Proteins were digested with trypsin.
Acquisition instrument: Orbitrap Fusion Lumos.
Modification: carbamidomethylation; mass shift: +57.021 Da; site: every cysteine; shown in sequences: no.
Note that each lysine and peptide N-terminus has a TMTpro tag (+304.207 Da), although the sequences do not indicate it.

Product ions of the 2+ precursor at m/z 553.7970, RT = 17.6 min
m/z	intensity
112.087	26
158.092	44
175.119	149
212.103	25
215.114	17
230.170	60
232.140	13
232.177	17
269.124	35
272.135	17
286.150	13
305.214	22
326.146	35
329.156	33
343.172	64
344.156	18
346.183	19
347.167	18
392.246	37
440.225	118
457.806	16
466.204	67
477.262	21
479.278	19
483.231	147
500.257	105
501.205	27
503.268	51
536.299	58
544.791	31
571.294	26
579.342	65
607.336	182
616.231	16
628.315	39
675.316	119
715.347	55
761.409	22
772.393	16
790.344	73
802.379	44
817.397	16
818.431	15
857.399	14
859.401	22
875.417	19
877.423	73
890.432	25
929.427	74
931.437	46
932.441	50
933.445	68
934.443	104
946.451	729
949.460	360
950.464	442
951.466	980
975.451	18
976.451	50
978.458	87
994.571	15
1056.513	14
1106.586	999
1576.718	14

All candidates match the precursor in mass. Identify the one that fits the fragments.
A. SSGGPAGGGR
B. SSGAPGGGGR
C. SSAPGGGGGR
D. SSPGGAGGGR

SSGAPGGGGR, option B. b and y ions matched to peaks: 12 for A, 14 for B, 9 for C and 9 for D.

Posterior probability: 99%
Ions assigned:
- y1, 175.119
- y2, 232.140
- y4, 346.183
- y6, 500.257
- y7, 571.294
- y7²⁺, 286.150
- y8, 628.315
- y9, 715.347
- b1, 392.246
- b2, 479.278
- b3, 536.299
- b4, 607.336
- b6, 761.409
- b7, 818.431
- y1-NH3, 158.092
- y2-NH3, 215.114
- y3-NH3, 272.135
- y4-NH3, 329.156
- y6-NH3, 483.231
- a4, 579.342
- p-H2O²⁺, 544.791
- p, 1106.586
- immonium R-NH3, 112.087
- tag ion, 305.214